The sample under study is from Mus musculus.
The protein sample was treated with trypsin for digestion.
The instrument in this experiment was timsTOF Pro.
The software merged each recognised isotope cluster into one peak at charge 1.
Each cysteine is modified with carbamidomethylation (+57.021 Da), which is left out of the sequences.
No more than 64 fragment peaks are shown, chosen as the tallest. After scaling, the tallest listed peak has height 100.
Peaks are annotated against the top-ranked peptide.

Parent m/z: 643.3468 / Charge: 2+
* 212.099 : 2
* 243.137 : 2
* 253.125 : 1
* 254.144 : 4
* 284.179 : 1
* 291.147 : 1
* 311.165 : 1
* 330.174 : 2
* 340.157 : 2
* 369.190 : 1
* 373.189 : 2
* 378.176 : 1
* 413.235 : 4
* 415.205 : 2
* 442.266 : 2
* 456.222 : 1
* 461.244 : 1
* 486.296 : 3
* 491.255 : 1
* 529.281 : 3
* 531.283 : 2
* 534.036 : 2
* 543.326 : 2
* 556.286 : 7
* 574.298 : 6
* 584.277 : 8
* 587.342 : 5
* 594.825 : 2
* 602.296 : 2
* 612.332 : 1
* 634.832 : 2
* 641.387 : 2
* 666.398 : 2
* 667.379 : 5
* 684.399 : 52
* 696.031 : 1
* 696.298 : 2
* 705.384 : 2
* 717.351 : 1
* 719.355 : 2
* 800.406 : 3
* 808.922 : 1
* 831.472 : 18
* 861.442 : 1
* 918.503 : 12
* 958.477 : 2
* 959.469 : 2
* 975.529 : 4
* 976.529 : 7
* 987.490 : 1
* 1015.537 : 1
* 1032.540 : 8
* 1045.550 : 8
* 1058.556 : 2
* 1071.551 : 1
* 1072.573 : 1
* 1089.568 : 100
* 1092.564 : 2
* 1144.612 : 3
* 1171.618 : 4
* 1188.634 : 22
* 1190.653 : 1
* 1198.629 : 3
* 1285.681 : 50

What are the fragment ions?
- 311.17: b4+
- 486.30: y4+
- 574.30: a7+
- 584.28: b7-H2O+
- 587.34: y5+
- 594.83: y12++
- 602.30: b7+
- 634.83: p-NH3++
- 666.40: y6-H2O+
- 667.38: y6-NH3+
- 684.40: y6+
- 800.41: b9+
- 831.47: y7+
- 918.50: y8+
- 975.53: y9+
- 1015.54: y10-NH3+
- 1032.54: y10+
- 1071.55: y11-H2O+
- 1089.57: y11+
- 1171.62: y12-NH3+
- 1188.63: y12+
- 1285.68: p+

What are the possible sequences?
PVGGGSFPTITPR, 99%

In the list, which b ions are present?
b4, b7 and b9.

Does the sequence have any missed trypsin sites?
Zero.

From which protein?
Protein disulfide-isomerase A6 (Pdia6, Q922R8), residues 397 to 409.